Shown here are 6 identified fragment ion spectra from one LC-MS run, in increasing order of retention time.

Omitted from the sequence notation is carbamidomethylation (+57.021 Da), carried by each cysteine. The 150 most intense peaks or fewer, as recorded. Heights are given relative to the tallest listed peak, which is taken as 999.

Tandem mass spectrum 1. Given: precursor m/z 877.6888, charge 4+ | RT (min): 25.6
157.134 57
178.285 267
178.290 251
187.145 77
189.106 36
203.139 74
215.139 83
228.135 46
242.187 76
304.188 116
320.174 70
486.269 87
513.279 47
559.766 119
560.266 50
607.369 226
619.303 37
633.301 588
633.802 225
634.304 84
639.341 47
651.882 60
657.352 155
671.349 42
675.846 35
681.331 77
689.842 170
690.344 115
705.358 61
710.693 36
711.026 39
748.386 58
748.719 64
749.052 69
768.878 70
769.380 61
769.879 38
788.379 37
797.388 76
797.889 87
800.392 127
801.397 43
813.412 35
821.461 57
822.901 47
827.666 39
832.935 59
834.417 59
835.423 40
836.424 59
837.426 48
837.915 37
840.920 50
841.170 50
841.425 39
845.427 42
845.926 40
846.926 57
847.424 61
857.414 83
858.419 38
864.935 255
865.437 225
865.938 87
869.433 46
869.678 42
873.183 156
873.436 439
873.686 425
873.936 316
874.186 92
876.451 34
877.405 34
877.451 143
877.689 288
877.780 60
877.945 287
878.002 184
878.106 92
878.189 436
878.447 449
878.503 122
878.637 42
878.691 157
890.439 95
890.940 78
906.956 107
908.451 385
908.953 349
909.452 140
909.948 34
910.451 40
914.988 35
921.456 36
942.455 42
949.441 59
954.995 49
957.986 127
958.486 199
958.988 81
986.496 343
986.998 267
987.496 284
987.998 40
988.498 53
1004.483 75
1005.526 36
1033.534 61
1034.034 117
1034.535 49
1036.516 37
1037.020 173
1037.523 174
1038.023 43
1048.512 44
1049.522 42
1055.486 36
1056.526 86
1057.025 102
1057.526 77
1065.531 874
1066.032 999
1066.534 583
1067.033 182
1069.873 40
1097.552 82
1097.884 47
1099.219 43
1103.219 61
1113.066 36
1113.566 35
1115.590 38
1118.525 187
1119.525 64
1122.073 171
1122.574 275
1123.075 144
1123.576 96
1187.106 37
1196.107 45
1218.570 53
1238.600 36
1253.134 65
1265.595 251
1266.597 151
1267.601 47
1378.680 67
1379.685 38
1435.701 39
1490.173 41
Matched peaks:
486.27 y5
633.30 y6 +M(ox)
1115.59 y11
836.42 y17++
864.94 y18++ +G
908.45 y19++ +S
957.99 y20++ +V
986.50 y21++ +G
1037.02 y22++ +T
1065.53 y23++ +G
710.69 y23+++
1122.07 y24++ +I
748.39 y24+++
513.28 b4
671.35 b6 +SA
800.39 b7 +E
857.41 b8 +G
1004.48 b9 +F
1118.53 b10 +N
559.77 b10++
1265.60 b11 +F
1378.68 b12 +I
689.84 b12++
1435.70 b13 +G
768.88 b14++ +T
797.39 b15++ +G
846.93 b16++ +V
890.44 b17++ +S
921.46 b28+++
832.94 y18-CH4SO++
876.45 y19-CH4SO++
1033.53 y23-CH4SO++
1056.53 y23-H2O++
1113.07 y24-H2O++
1187.11 y25-NH3++
681.33 b12-NH3++
788.38 b15-H2O++
837.92 b16-H2O++
873.18 p-H2O++++
873.44 p-NH3++++
877.69 p++++
242.19 int. LK
560.27 b10++ iso1
634.30 y6 iso1
690.34 b12++ iso1
711.03 y23+++ iso1
748.72 y24+++ iso1
749.05 y24+++ iso2
769.38 b14++ iso1
769.88 b14++ iso2
797.89 b15++ iso1
801.40 b7 iso1
847.42 b16++ iso1
858.42 b8 iso1
865.44 y18++ iso1
865.94 y18++ iso2
873.69 p-NH3++++ iso1
873.94 p-NH3++++ iso2
874.19 p-NH3++++ iso3
877.95 p++++ iso1
878.19 p++++ iso2
878.45 p++++ iso3
890.94 b17++ iso1
908.95 y19++ iso1
909.45 y19++ iso2
909.95 y19++ iso3
958.49 y20++ iso1
958.99 y20++ iso2
987.00 y21++ iso1
987.50 y21++ iso2
988.00 y21++ iso3
1034.03 y23-CH4SO++ iso1
1034.54 y23-CH4SO++ iso2
1037.52 y22++ iso1
1038.02 y22++ iso2
1057.03 y23-H2O++ iso1
1057.53 y23-H2O++ iso2
1066.03 y23++ iso1
1066.53 y23++ iso2
1067.03 y23++ iso3
1113.57 y24-H2O++ iso1
1119.53 b10 iso1
1122.57 y24++ iso1
1123.08 y24++ iso2
1123.58 y24++ iso3
1266.60 b11 iso1
1267.60 b11 iso2
1379.69 b12 iso1
Candidate: NRELSAEGFNFIGTGVSGGEEGALKGPSIM(ox)PGGQK
Reliability: secure
Modifications: oxidation on M30
Precursor error: +4.6 ppm
Neutral mass: 3506.726 Da

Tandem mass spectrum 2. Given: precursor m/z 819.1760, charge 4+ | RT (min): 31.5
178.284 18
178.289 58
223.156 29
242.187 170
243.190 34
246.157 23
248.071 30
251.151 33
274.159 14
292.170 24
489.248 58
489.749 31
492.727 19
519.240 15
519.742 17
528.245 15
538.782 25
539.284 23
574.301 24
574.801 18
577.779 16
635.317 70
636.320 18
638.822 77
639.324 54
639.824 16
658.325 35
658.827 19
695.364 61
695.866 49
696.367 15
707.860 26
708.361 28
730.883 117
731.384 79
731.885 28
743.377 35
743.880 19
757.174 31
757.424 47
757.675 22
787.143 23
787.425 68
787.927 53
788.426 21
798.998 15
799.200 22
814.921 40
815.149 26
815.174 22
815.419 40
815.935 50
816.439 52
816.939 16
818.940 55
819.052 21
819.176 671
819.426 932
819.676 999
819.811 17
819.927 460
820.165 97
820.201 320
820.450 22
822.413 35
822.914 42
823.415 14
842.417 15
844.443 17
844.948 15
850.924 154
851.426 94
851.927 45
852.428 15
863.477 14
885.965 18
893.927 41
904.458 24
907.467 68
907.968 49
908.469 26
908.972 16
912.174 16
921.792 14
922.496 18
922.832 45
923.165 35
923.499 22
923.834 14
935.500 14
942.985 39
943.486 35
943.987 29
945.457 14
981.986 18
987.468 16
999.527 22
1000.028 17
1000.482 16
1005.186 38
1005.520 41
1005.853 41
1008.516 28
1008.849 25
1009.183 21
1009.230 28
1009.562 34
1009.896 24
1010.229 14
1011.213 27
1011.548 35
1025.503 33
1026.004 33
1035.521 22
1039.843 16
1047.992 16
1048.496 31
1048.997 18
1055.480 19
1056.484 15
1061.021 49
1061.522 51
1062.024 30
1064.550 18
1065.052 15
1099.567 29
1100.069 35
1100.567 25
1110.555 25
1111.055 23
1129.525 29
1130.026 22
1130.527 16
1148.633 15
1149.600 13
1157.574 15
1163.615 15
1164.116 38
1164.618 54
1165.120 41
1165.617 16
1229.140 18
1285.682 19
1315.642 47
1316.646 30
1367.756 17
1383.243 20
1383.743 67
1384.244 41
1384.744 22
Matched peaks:
246.16 y2 +AR
635.32 y5 +PEY
987.47 y8 +NTH
1157.57 y10 +GL
1315.64 y12 +GT
658.33 y12++
707.86 y13++ +V
822.41 y16++ +GTA
850.92 y17++ +G
907.47 y18++ +L
942.99 y19++ +A
999.53 y20++ +L
1099.57 y22++ +AE
251.15 b2 +HI
743.38 b6
489.25 b8++ +PH
538.78 b9++ +V
574.30 b10++ +A
638.82 b11++ +E
695.36 b12++ +L
730.88 b13++ +A
787.43 b14++ +L
815.94 b15++ +G
844.44 b16++ +G
842.42 y17-NH3++
885.97 b17-H2O++
223.16 a2
814.92 p-NH3++++
819.18 p++++
489.75 b8++ iso1
539.28 b9++ iso1
574.80 b10++ iso1
636.32 y5 iso1
639.32 b11++ iso1
639.82 b11++ iso2
658.83 y12++ iso1
695.87 b12++ iso1
696.37 b12++ iso2
708.36 y13++ iso1
731.38 b13++ iso1
731.89 b13++ iso2
787.93 b14++ iso1
788.43 b14++ iso2
815.17 p-NH3++++ iso1
815.42 p-NH3++++ iso2
816.44 b15++ iso1
816.94 b15++ iso2
819.43 p++++ iso1
819.68 p++++ iso2
819.93 p++++ iso3
822.91 y16++ iso1
823.42 y16++ iso2
844.95 b16++ iso1
851.43 y17++ iso1
851.93 y17++ iso2
852.43 y17++ iso3
907.97 y18++ iso1
908.47 y18++ iso2
908.97 y18++ iso3
943.49 y19++ iso1
943.99 y19++ iso2
1000.03 y20++ iso1
1100.07 y22++ iso1
1100.57 y22++ iso2
1316.65 y12 iso1
Candidate: HIEYSLPHVAELALGGTAVGTGLNTHPEYAR
Reliability: secure
Modifications: none
Precursor error: +5.2 ppm
Neutral mass: 3272.675 Da

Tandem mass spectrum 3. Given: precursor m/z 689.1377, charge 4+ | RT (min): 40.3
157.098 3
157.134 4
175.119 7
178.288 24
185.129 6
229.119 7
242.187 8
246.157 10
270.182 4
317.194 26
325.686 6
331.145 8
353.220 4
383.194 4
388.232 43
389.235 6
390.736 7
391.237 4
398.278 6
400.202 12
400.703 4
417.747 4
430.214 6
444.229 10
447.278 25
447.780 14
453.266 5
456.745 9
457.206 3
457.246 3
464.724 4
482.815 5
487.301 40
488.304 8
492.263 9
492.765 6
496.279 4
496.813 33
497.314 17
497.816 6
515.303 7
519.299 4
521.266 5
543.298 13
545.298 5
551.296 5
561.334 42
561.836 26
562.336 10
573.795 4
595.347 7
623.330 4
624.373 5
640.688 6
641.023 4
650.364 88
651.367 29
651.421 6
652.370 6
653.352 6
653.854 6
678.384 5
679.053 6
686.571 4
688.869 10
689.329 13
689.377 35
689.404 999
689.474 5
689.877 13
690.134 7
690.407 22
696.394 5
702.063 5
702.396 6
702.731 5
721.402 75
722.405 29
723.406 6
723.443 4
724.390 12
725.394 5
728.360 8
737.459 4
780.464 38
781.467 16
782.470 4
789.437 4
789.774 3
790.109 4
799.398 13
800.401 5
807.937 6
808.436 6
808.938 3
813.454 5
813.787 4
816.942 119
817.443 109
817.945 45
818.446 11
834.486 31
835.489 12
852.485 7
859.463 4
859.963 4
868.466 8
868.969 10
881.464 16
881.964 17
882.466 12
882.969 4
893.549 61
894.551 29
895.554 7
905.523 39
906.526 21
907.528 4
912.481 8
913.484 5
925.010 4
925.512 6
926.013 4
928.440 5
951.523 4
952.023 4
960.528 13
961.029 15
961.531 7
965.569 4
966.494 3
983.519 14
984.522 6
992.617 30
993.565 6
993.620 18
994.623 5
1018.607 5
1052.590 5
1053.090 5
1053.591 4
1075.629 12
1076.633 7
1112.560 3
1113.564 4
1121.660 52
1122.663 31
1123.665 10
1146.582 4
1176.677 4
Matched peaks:
175.12 y1 +R
246.16 y2 +A
317.19 y3 +A
388.23 y4 +A
487.30 y5 +V
650.36 y6 +Y
325.69 y6++
721.40 y7 +A
834.49 y8 +L
417.75 y8++
905.52 y9 +A
453.27 y9++
1018.61 y10 +I
1075.63 y11 +G
1176.68 y12 +T
816.94 y17++
881.46 y18++ +E
157.10 b2 +GV
270.18 b3 +L
398.28 b4 +K
651.42 b7 +PGV
780.46 b8 +E
390.74 b8++
893.55 b9 +L
447.28 b9++
992.62 b10 +V
496.81 b10++
1121.66 b11 +E
561.33 b11++
789.44 b16++
868.47 b18++ +TG
925.01 b19++ +I
960.53 b20++ +A
1052.59 b22++ +LA
807.94 y17-H2O++
859.46 b18-H2O++
951.52 b20-H2O++
242.19 a3
157.13 int. IA-CO
185.13 int. IA
229.12 int. VE
383.19 int. PGVE
457.21 int. PTSGN
496.28 int. PGVEL
595.35 int. PGVELV
389.24 y4 iso1
391.24 b8++ iso1
447.78 b9++ iso1
488.30 y5 iso1
497.31 b10++ iso1
497.82 b10++ iso2
561.84 b11++ iso1
562.34 b11++ iso2
651.37 y6 iso1
652.37 y6 iso2
722.41 y7 iso1
723.41 y7 iso2
781.47 b8 iso1
782.47 b8 iso2
808.44 y17-H2O++ iso1
808.94 y17-H2O++ iso2
817.44 y17++ iso1
817.95 y17++ iso2
818.45 y17++ iso3
835.49 y8 iso1
859.96 b18-H2O++ iso1
868.97 b18++ iso1
881.96 y18++ iso1
882.47 y18++ iso2
882.97 y18++ iso3
894.55 b9 iso1
895.55 b9 iso2
906.53 y9 iso1
907.53 y9 iso2
925.51 b19++ iso1
926.01 b19++ iso2
952.02 b20-H2O++ iso1
961.03 b20++ iso1
961.53 b20++ iso2
993.62 b10 iso1
994.62 b10 iso2
1053.09 b22++ iso1
1053.59 b22++ iso2
1076.63 y11 iso1
1122.66 b11 iso1
1123.67 b11 iso2
Candidate: GVLKPGVELVEPTSGNTGIALAYVAAAR
Reliability: secure
Modifications: none
Precursor error: +3.4 ppm
Neutral mass: 2752.522 Da

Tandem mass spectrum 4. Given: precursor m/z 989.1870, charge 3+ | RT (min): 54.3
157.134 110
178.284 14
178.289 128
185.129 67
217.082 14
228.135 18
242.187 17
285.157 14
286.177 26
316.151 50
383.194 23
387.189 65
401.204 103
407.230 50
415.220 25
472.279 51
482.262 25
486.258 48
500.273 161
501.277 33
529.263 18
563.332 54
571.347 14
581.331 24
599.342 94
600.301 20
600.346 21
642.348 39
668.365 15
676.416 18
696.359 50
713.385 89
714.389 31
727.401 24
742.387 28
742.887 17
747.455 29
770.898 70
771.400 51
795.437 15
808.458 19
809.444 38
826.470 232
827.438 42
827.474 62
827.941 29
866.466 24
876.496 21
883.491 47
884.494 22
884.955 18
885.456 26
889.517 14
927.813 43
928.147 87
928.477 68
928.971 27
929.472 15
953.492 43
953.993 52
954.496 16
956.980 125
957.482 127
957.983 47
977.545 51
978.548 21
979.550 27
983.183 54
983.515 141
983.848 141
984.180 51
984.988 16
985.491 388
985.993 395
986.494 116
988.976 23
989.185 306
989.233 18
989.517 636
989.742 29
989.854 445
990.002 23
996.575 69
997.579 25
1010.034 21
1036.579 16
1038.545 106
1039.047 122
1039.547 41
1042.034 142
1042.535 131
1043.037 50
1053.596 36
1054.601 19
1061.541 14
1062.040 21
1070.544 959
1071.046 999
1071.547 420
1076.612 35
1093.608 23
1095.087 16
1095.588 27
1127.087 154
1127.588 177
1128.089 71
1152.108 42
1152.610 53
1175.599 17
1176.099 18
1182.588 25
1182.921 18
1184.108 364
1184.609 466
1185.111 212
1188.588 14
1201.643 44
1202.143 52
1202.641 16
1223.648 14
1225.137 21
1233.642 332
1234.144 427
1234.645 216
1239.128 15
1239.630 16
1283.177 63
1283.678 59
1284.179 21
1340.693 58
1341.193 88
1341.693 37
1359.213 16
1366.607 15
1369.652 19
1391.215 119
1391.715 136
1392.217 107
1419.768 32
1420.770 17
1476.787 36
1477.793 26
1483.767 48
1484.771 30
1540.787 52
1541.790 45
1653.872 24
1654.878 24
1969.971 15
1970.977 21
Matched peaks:
407.23 y3 +PYK
563.33 y4 +R
676.42 y5 +L
747.46 y6 +A
876.50 y7 +E
977.55 y8 +T
1076.61 y9 +V
1223.65 y10 +M(ox)
1483.77 y12 +PY
742.39 y12++
1540.79 y13 +G
770.90 y13++
1653.87 y14 +L
827.44 y14++
884.96 y15++ +D
956.98 y17++ +GS
1969.97 y18 +G
985.49 y18++
1042.03 y19++ +I
1070.54 y20++ +G
1127.09 y21++ +I
1184.11 y22++ +N
1233.64 y23++ +V
1283.18 y24++ +V
1340.69 y25++ +D
1391.22 y26++ +T
927.81 y26+++
185.13 b2 +AI
286.18 b3 +T
401.20 b4 +D
500.27 b5 +V
599.34 b6 +V
713.39 b7 +N
826.47 b8 +I
883.49 b9 +G
996.58 b10 +I
1053.60 b11 +G
1419.77 y12-CH4SO
1476.79 y13-CH4SO
795.44 y14-CH4SO++
953.49 y18-CH4SO++
1010.03 y19-CH4SO++
1038.55 y20-CH4SO++
1061.54 y20-H2O++
1062.04 y20-NH3++
1095.09 y21-CH4SO++
1152.11 y22-CH4SO++
1175.60 y22-NH3++
1201.64 y23-CH4SO++
1225.14 y23-NH3++
1359.21 y26-CH4SO++
383.19 b4-H2O
482.26 b5-H2O
581.33 b6-H2O
696.36 b7-NH3
808.46 b8-H2O
809.44 b8-NH3
866.47 b9-NH3
979.55 b10-NH3
1036.58 b11-NH3
157.13 a2
472.28 a5
571.35 a6
983.18 p-H2O+++
983.52 p-NH3+++
989.19 p+++
217.08 int. TD
228.14 int. NI
285.16 int. NIG
316.15 int. TDV
415.22 int. TDVV
501.28 b5 iso1
600.35 b6 iso1
714.39 b7 iso1
742.89 y12++ iso1
771.40 y13++ iso1
827.47 b8 iso1
827.94 y14++ iso1
884.49 b9 iso1
885.46 y15++ iso1
928.15 y26+++ iso1
928.48 y26+++ iso2
953.99 y18-CH4SO++ iso1
954.50 y18-CH4SO++ iso2
957.48 y17++ iso1
957.98 y17++ iso2
978.55 y8 iso1
983.85 p-NH3+++ iso1
984.18 p-NH3+++ iso2
985.99 y18++ iso1
986.49 y18++ iso2
989.52 p+++ iso1
989.85 p+++ iso2
997.58 b10 iso1
1039.05 y20-CH4SO++ iso1
1039.55 y20-CH4SO++ iso2
1042.54 y19++ iso1
1043.04 y19++ iso2
1054.60 b11 iso1
1071.05 y20++ iso1
1071.55 y20++ iso2
1095.59 y21-CH4SO++ iso1
1127.59 y21++ iso1
1128.09 y21++ iso2
1152.61 y22-CH4SO++ iso1
1176.10 y22-NH3++ iso1
1184.61 y22++ iso1
1185.11 y22++ iso2
1202.14 y23-CH4SO++ iso1
1202.64 y23-CH4SO++ iso2
1234.14 y23++ iso1
1234.65 y23++ iso2
1283.68 y24++ iso1
1284.18 y24++ iso2
1341.19 y25++ iso1
1341.69 y25++ iso2
1391.72 y26++ iso1
1392.22 y26++ iso2
1420.77 y12-CH4SO iso1
1477.79 y13-CH4SO iso1
1484.77 y12 iso1
1541.79 y13 iso1
1654.88 y14 iso1
1970.98 y18 iso1
Candidate: AITDVVNIGIGGSDLGPYM(ox)VTEALRPYK
Reliability: secure
Modifications: oxidation on M19
Precursor error: +4.2 ppm
Neutral mass: 2964.539 Da

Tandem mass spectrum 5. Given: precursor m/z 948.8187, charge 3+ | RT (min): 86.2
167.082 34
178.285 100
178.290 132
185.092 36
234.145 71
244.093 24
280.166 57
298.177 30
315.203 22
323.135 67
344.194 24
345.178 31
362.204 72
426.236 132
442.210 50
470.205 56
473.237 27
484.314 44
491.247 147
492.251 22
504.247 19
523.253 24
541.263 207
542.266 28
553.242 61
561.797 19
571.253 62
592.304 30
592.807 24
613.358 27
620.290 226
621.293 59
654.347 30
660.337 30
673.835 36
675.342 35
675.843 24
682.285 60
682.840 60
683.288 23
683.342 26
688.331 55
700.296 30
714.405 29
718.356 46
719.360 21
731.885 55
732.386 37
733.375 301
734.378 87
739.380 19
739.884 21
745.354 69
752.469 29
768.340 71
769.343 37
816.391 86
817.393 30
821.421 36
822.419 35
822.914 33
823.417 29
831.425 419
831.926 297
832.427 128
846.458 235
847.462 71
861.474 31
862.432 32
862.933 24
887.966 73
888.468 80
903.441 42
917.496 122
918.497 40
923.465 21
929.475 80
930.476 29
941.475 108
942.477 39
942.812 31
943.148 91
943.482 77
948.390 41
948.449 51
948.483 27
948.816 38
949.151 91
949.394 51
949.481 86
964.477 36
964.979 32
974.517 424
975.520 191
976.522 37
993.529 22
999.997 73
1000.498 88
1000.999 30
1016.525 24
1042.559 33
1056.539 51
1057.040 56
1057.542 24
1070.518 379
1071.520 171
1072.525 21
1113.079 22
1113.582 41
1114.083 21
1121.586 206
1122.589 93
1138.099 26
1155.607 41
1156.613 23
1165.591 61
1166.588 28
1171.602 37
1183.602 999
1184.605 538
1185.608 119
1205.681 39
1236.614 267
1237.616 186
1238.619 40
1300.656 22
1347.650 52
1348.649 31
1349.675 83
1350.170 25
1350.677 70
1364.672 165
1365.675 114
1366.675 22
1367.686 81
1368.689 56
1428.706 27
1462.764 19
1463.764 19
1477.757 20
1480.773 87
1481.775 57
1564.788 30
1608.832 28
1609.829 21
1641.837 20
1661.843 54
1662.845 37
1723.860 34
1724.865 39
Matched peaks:
234.15 y2 +SK
362.20 y3 +Q
491.25 y4 +E
620.29 y5 +E
733.38 y6 +L
846.46 y7 +L
917.50 y8 +A
974.52 y9 +G
1121.59 y10 +F
1236.61 y11 +D
1364.67 y12 +Q
682.84 y12++
1477.76 y13 +L
739.38 y13++
1564.79 y14 +S
1661.84 y15 +P
831.43 y15++
887.97 y16++ +L
323.14 b3 +(pyro)-QPN
470.21 b4 +F
571.25 b5 +T
700.30 b6 +E
941.48 b8 +KL
1070.52 b9 +E
1183.60 b10 +L
592.30 b10++
1367.69 b12 +PS
1480.77 b13 +L
1608.83 b14 +Q
1723.86 b15 +D
862.43 b15++
964.48 b17++ +FG
1000.00 b18++ +A
1056.54 b19++ +L
1113.08 b20++ +L
1349.68 b24++
344.19 y3-H2O
345.18 y3-NH3
473.24 y4-H2O
1347.65 y12-NH3
673.84 y12-H2O++
553.24 b5-H2O
682.29 b6-H2O
923.47 b8-H2O
1165.59 b10-H2O
675.34 b12-H2O++
1462.76 b13-H2O
731.89 b13-H2O++
442.21 a4
1155.61 a10
943.15 p-NH3+++
948.82 p+++
167.08 int. PS-H2O
185.09 int. PS
244.09 int. QD
280.17 int. LPS-H2O
298.18 int. LPS
426.24 int. PSLQ
484.31 int. KLEL
504.25 int. LQDF
541.26 int. PSLQD
688.33 int. PSLQDF
492.25 y4 iso1
542.27 int. PSLQD iso1
592.81 b10++ iso1
621.29 y5 iso1
675.84 b12-H2O++ iso1
683.29 b6-H2O iso1
683.34 y12++ iso1
732.39 b13-H2O++ iso1
734.38 y6 iso1
739.88 y13++ iso1
831.93 y15++ iso1
832.43 y15++ iso2
847.46 y7 iso1
862.93 b15++ iso1
888.47 y16++ iso1
918.50 y8 iso1
942.48 b8 iso1
943.48 p-NH3+++ iso1
949.15 p+++ iso1
949.48 p+++ iso2
964.98 b17++ iso1
975.52 y9 iso1
976.52 y9 iso2
1000.50 b18++ iso1
1001.00 b18++ iso2
1057.04 b19++ iso1
1057.54 b19++ iso2
1071.52 b9 iso1
1072.53 b9 iso2
1113.58 b20++ iso1
1114.08 b20++ iso2
1122.59 y10 iso1
1156.61 a10 iso1
1166.59 b10-H2O iso1
1184.61 b10 iso1
1185.61 b10 iso2
1237.62 y11 iso1
1238.62 y11 iso2
1348.65 y12-NH3 iso1
1350.17 b24++ iso1
1350.68 b24++ iso2
1365.68 y12 iso1
1366.68 y12 iso2
1368.69 b12 iso1
1463.76 b13-H2O iso1
1481.78 b13 iso1
1609.83 b14 iso1
1662.85 y15 iso1
1724.87 b15 iso1
Candidate: (pyro)-QPNFTEKLELPSLQDFGALLEEQSK
Reliability: secure
Modifications: cyclisation to pyroglutamate on the N-terminus
Precursor error: +4.0 ppm
Neutral mass: 2843.434 Da

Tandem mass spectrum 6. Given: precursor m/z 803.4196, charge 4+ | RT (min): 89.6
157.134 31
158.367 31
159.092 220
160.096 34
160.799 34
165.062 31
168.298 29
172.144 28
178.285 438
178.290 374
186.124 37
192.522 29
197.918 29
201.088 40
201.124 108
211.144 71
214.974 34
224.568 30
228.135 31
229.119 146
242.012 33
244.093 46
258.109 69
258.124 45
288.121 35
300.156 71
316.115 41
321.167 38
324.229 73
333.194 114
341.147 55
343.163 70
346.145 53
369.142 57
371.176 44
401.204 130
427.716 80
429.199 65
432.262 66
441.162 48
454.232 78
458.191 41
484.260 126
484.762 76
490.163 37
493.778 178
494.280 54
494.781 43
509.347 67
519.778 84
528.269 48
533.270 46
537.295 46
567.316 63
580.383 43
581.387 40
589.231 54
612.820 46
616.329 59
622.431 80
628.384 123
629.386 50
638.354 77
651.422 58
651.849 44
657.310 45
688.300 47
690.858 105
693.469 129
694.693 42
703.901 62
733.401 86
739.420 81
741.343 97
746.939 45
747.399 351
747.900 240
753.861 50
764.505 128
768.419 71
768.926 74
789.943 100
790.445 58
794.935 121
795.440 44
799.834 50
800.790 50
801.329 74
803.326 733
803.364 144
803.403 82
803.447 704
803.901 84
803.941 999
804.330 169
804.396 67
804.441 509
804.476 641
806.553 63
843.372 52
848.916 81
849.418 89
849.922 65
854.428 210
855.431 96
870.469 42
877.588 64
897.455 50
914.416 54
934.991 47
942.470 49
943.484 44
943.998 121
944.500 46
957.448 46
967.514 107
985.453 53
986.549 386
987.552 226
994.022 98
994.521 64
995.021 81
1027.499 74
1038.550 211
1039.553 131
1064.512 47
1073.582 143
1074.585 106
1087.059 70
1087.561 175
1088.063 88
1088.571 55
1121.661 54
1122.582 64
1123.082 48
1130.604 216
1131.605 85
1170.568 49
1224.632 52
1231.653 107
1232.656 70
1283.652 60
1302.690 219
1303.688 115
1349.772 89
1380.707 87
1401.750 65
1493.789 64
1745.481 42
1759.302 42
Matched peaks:
333.19 y2 +WK
432.26 y3 +V
628.38 y5 +PV
986.55 y8 +PFN
493.78 y8++
1073.58 y9 +S
537.30 y9++
1130.60 y10 +G
1231.65 y11 +T
616.33 y11++
1302.69 y12 +A
651.85 y12++
1401.75 y13 +V
994.02 y19++
1087.06 y20++ +W
1122.58 y21++ +A
229.12 b2 +VE
300.16 b3 +A
401.20 b4 +T
741.34 b7 +PQD
854.43 b8 +I
967.51 b9 +I
1038.55 b10 +A
1224.63 b11 +W
870.47 y17-NH3++
934.99 y18-NH3++
201.12 a2
288.12 int. TEG
341.15 int. PQD
343.16 int. TGSP
454.23 int. PQDI
567.32 int. PQDII
638.35 int. PQDIIA
159.09 imm(W)
160.10 imm(W) iso1
494.28 y8++ iso1
494.78 y8++ iso2
629.39 y5 iso1
855.43 b8 iso1
987.55 y8 iso1
994.52 y19++ iso1
995.02 y19++ iso2
1039.55 b10 iso1
1074.59 y9 iso1
1087.56 y20++ iso1
1088.06 y20++ iso2
1088.57 y20++ iso3
1123.08 y21++ iso1
1131.61 y10 iso1
1232.66 y11 iso1
1303.69 y12 iso1
Candidate: VEATPQDIIAWTEGNALVATGSPFNPVVWK
Reliability: secure
Modifications: none
Precursor error: +3.0 ppm
Neutral mass: 3209.649 Da

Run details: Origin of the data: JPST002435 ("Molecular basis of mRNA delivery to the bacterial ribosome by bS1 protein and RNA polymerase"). Sample origin: Escherichia coli. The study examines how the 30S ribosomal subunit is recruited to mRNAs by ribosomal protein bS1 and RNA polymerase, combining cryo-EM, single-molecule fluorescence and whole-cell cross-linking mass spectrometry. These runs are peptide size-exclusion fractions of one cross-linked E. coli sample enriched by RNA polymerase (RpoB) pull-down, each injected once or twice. The sample: fraction: peptide SEC fraction 6. Protease for the digest: trypsin. Fragmentation: HCD; instrument: Orbitrap Fusion Lumos.